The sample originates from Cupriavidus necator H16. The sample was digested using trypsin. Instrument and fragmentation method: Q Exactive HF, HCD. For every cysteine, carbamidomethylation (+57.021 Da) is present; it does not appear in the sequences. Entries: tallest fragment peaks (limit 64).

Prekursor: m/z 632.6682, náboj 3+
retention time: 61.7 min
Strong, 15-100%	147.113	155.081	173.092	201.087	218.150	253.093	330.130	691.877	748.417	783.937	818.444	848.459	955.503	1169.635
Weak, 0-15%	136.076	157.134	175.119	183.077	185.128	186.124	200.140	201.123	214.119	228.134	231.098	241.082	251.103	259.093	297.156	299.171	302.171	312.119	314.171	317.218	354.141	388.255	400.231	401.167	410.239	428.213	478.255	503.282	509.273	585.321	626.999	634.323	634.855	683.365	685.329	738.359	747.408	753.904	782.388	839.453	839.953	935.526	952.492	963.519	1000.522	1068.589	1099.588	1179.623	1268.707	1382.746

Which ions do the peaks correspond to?
  147.113 y1 +K
  218.150 y2 +A
  317.218 y3 +V
  388.255 y4 +A
  503.282 y5 +D
  634.323 y6 +M
  747.408 y7 +I
  818.444 y8 +A
  955.503 y9 +H
  478.255 y9²⁺
  1068.589 y10 +L
  1169.635 y11 +T
  585.321 y11²⁺
  1268.707 y12 +V
  634.855 y12²⁺
  1382.746 y13 +N
  691.877 y13²⁺
  748.417 y14²⁺ +L
  783.937 y15²⁺ +A
  848.459 y16²⁺ +E
  201.087 b2 +AE
  330.130 b3 +E
  401.167 b4 +A
  200.140 y2-H2O
  201.123 y2-NH3
  683.365 y13-NH3²⁺
  839.453 y16-H2O²⁺
  839.953 y16-NH3²⁺
  183.077 b2-H2O
  312.119 b3-H2O
  173.092 a2
  157.134 int(AL-CO)
  185.128 int(AL)
  186.124 int(NV-CO)
  214.119 int(NV)
  228.134 int(LN)
  231.098 int(EE-CO)
  241.082 int(EE-H2O)
  259.093 int(EE)
  299.171 int(ALN)
  314.171 int(EAL)
  428.213 int(EALN)

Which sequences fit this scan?
AEEALNVTLHAIMDAVAK
Reliability: 0.99

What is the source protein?
Putative histone-like protein (hupB, Q7WX14), residues 43 to 60; it is shared, with other genes numbering 1.

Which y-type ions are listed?
y1, y2, y3, y4, y5, y6, y7, y8, y9, y10, y11, y12, y13, y14, y15 and y16.

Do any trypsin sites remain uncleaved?
Missed cleavages: none.

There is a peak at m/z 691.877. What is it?
At m/z 691.877: y13²⁺, corresponding to the last 13 residues (NVTLHAIMDAVAK), charge 2+.